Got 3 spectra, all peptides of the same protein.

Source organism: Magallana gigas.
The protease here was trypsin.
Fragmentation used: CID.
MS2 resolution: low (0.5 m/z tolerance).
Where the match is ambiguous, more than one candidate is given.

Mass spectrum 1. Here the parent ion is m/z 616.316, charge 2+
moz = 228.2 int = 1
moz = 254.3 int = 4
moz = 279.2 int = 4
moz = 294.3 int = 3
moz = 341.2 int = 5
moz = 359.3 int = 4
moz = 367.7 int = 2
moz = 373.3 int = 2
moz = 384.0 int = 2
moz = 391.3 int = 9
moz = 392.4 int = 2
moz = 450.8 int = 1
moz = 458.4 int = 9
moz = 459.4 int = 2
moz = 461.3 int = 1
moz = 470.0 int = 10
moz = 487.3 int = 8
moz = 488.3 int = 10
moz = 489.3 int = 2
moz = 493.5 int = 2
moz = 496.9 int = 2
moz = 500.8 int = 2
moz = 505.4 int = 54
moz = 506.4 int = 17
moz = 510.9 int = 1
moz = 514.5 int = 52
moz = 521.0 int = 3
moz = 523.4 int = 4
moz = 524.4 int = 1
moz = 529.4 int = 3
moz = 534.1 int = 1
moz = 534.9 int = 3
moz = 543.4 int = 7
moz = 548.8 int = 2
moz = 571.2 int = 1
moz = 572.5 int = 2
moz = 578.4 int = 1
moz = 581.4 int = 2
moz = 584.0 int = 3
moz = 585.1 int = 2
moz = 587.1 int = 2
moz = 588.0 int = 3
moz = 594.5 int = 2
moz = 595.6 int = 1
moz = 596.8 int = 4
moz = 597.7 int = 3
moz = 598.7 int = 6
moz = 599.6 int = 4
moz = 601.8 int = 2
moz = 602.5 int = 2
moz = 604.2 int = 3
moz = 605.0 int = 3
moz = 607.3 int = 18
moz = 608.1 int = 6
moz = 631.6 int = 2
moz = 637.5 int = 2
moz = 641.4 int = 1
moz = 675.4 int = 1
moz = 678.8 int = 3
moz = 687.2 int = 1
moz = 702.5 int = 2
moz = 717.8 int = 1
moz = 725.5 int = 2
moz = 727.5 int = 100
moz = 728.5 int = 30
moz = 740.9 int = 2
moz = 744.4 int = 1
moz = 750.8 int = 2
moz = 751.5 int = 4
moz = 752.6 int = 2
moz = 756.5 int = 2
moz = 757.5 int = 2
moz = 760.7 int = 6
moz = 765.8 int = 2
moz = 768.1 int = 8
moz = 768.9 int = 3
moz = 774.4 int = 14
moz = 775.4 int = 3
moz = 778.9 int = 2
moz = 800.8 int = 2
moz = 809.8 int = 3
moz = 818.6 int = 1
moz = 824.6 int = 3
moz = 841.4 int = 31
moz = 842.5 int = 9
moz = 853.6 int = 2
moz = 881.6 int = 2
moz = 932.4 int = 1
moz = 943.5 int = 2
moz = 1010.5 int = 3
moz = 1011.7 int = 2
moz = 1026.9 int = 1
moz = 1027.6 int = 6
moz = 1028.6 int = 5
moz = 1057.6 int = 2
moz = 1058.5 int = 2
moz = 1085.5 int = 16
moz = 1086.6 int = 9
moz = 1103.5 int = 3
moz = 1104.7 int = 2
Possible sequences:
#1 GFPRPGDNPFK (0.99)
Ion assignments: 294.3 = y(2) +FK; 391.3 = y(3) +P; 505.4 = y(4) +N; 774.4 = y(7) +PGD; 1027.6 = y(9) +PR; 514.5 = y(9)^2; 458.4 = b(4); 727.5 = b(7) +PGD; 841.4 = b(8) +N; 470.0 = b(9)^2 +P; 1085.5 = b(10) +F; 373.3 = y(3)-H2O; 487.3 = y(4)-H2O; 488.3 = y(4)-NH3; 1010.5 = y(9)-NH3; 1057.6 = a(10); 607.3 = parent-H2O^2; 392.4 = y(3) 13C; 459.4 = b(4) 13C; 489.3 = y(4)-NH3 13C; 506.4 = y(4) 13C; 728.5 = b(7) 13C; 775.4 = y(7) 13C; 842.5 = b(8) 13C; 1011.7 = y(9)-NH3 13C; 1028.6 = y(9) 13C; 1086.6 = b(10) 13C

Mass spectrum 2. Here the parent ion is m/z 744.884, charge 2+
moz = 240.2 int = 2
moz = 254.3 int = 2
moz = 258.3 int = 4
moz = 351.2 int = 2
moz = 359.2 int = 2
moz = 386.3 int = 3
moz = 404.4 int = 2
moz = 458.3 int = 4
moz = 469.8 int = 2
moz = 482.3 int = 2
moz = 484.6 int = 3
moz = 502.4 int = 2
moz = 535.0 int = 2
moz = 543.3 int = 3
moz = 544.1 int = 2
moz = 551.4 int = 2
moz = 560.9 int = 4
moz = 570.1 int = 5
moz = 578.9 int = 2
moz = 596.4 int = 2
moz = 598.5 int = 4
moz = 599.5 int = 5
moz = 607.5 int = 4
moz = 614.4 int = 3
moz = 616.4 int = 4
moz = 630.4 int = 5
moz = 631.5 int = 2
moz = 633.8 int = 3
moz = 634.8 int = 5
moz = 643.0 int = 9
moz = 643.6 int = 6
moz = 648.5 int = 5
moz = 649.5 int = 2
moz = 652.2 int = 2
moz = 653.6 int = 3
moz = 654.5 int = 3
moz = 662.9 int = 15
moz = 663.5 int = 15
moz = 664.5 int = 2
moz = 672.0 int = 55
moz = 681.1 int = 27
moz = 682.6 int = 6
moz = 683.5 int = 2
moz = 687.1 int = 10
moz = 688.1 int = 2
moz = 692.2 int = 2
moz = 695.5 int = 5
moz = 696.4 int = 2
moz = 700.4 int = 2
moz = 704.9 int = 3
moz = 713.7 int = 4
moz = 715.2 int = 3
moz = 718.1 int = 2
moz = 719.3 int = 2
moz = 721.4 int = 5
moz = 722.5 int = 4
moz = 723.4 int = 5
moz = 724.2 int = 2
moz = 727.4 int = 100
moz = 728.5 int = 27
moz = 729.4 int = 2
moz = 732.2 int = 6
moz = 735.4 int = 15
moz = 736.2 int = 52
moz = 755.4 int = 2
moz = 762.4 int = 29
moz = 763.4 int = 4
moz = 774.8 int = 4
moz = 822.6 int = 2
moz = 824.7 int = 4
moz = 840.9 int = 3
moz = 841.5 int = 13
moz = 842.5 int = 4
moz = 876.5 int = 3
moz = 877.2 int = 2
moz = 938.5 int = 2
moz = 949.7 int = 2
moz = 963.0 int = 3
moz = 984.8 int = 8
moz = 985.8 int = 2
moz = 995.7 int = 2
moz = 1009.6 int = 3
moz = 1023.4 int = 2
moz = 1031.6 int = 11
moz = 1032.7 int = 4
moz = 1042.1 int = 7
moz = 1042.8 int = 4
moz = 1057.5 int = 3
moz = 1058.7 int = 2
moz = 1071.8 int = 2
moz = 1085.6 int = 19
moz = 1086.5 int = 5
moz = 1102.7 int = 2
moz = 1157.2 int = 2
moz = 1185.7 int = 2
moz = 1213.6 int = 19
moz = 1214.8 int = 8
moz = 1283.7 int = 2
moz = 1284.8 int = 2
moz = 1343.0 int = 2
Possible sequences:
#1 GFPRPGDNPFKEK (0.99)
Ion assignments: 404.4 = y(3) +KEK; 551.4 = y(4) +F; 648.5 = y(5) +P; 762.4 = y(6) +N; 1031.6 = y(9) +PGD; 643.0 = y(11)^2 +PR; 458.3 = b(4); 727.4 = b(7) +PGD; 841.5 = b(8) +N; 938.5 = b(9) +P; 1085.6 = b(10) +F; 1213.6 = b(11) +K; 672.0 = b(12)^2 +E; 258.3 = y(2)-H2O; 386.3 = y(3)-H2O; 630.4 = y(5)-H2O; 662.9 = b(12)-H2O^2; 1185.7 = a(11); 736.2 = parent-H2O^2; 649.5 = y(5) 13C; 728.5 = b(7) 13C; 763.4 = y(6) 13C; 842.5 = b(8) 13C; 1032.7 = y(9) 13C; 1086.5 = b(10) 13C; 1214.8 = b(11) 13C

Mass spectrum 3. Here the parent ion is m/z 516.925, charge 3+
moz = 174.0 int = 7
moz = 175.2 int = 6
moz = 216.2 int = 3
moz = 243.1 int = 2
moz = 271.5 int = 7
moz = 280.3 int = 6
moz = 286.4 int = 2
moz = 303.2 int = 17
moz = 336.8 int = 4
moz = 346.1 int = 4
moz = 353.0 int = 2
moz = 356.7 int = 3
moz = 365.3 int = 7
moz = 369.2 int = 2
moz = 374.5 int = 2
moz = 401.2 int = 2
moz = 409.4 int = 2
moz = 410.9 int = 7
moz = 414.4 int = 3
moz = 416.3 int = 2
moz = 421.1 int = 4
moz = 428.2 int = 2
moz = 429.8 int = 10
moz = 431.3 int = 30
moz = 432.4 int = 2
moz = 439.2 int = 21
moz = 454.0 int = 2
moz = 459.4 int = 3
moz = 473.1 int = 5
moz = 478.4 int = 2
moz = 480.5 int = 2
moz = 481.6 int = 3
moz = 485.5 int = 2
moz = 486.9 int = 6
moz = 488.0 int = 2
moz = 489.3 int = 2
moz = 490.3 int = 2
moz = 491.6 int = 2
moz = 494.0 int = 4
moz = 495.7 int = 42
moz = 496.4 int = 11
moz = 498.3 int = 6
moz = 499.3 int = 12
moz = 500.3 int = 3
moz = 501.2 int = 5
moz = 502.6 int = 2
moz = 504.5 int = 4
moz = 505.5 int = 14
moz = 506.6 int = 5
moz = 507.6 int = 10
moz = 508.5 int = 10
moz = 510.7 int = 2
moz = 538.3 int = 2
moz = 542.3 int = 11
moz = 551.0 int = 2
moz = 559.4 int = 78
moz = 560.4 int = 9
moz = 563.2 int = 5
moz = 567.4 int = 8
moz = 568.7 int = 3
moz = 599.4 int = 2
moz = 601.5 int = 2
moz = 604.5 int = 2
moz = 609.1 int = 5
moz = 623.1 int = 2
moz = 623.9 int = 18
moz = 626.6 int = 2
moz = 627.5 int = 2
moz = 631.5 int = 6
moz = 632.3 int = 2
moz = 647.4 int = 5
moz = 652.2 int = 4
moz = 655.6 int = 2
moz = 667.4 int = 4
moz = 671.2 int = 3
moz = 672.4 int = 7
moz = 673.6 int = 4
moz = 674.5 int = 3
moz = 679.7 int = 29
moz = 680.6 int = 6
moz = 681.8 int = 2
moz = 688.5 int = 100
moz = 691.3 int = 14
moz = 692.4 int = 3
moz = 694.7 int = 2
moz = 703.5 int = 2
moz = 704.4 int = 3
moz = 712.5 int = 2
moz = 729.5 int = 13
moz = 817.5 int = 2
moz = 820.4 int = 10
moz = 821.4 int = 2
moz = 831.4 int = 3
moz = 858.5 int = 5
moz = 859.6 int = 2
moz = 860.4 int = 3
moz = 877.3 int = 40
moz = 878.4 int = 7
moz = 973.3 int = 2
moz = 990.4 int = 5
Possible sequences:
#1 [Acetyl]-MNKFQEGLQQQR (0.99)
Ion assignments: 303.2 = y(2) +QR; 431.3 = y(3) +Q; 559.4 = y(4) +Q; 672.4 = y(5) +L; 729.5 = y(6) +G; 365.3 = y(6)^2; 858.5 = y(7) +E; 429.8 = y(7)^2; 494.0 = y(8)^2 +Q; 567.4 = y(9)^2 +F; 631.5 = y(10)^2 +K; 688.5 = y(11)^2 +N; 563.2 = b(4); 691.3 = b(5) +Q; 820.4 = b(6) +E; 877.3 = b(7) +G; 439.2 = b(7)^2; 990.4 = b(8) +L; 495.7 = b(8)^2; 623.9 = b(10)^2 +QQ; 542.3 = y(4)-NH3; 432.4 = y(3) 13C; 560.4 = y(4) 13C; 673.6 = y(5) 13C; 692.4 = b(5) 13C; 821.4 = b(6) 13C; 859.6 = y(7) 13C; 878.4 = b(7) 13C

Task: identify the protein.
Guanine nucleotide-binding protein subunit gamma (CGI_10015431, K1QCN7).

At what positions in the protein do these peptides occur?
MNKFQEGLQQQR (1-12), GFPRPGDNPFK (52-62), GFPRPGDNPFKEK (52-64).

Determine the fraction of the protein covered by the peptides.
25 of 70 amino acid residues (36%).